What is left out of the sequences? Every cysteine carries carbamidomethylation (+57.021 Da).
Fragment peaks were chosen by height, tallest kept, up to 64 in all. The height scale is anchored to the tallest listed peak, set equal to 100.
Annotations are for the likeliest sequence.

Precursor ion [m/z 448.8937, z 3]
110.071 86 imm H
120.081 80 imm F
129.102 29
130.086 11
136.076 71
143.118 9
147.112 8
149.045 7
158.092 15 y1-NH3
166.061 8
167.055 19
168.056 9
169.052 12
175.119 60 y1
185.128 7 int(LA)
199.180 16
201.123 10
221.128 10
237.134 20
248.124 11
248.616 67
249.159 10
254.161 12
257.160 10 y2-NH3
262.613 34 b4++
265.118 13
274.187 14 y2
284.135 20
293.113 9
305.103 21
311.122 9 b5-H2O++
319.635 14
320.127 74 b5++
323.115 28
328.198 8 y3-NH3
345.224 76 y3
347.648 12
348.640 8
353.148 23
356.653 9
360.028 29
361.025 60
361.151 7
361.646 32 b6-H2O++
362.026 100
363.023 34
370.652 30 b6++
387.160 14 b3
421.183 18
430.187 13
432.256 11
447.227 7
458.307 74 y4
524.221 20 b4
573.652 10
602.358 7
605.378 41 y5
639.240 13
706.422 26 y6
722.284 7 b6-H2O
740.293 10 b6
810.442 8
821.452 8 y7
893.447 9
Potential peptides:
1) N(deam)RDHDTFLAVR [99%]
PTMs: deamidation on N1
Molecular formula: C57H89N19O19
Theoretical neutral mass: 1343.6582 Da
Mass error: +0.8 ppm
Bond coverage: 8 of 10
Source protein: Vesicular integral-membrane protein VIP36 (LMAN2, Q12907)
Residues: 208-218
Neutral mass: 1343.659 Da

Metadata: The sample was taken from Homo sapiens. Conditions of this sample: material: urine; clinical group: healthy; extract: protein fraction (ultrafiltration retentate, digested); fraction: fraction 7-9; method: LC-MS/MS, Q Exactive. Fragmentation | HCD.